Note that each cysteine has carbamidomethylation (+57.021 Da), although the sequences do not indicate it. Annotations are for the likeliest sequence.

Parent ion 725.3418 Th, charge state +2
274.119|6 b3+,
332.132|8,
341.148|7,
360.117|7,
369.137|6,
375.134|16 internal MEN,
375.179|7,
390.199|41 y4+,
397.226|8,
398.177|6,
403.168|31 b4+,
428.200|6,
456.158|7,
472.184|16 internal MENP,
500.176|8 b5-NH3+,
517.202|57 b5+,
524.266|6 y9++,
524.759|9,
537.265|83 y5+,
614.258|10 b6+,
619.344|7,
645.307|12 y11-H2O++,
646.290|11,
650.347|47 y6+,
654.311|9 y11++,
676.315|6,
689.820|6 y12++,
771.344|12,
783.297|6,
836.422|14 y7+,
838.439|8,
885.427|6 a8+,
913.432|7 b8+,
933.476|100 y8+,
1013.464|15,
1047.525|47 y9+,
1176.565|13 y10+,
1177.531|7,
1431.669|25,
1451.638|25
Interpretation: AAMENPWIFGDAK
Estimated confidence: firm, 99%
Mods: none; Formula: C66H96N16O19S; Calculated mass: 1448.6758 Da; Bonds covered: 9 of 12; Precursor neutral mass: 1448.669 Da

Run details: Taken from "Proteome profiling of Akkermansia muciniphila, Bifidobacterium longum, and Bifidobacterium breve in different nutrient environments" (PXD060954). Material from Akkermansia muciniphila ATCC BAA-835 was analysed. Conditions of this sample: strain: ATCC BAA-835; treatment: monoculture; medium: BHI base medium; material: cell pellet; time: 24 h. The digesting enzyme was trypsin. Instrument = timsTOF Pro.